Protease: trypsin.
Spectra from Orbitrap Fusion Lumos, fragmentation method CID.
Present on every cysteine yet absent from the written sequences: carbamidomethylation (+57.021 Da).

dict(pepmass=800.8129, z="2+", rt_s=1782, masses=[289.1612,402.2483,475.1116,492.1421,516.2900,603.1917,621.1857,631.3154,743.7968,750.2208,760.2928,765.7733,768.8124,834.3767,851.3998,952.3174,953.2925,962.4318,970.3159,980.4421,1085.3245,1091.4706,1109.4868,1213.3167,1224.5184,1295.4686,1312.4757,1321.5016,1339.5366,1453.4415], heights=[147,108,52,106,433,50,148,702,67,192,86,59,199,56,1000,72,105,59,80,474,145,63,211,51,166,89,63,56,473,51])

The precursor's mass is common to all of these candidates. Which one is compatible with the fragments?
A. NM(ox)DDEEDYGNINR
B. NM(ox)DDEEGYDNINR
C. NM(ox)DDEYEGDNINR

Answer: B
Ion matches (b and y): 14 for A, 16 for B and 14 for C.

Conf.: almost certain
Assignments:
ion	m/z
y2	289.1612
y3	402.2483
y4	516.2900
y5	631.3154
y7	851.3998
y8	980.4421
y9	1109.4868
y10	1224.5184
y11	1339.5366
y12++	743.7968
b4	492.1421
b5	621.1857
b6	750.2208
b8	970.3159
b9	1085.3245
b11	1312.4757
y7-NH3	834.3767
y8-H2O	962.4318
y9-H2O	1091.4706
b4-NH3	475.1116
b8-H2O	952.3174
b8-NH3	953.2925
prec-CH4SO++	768.8124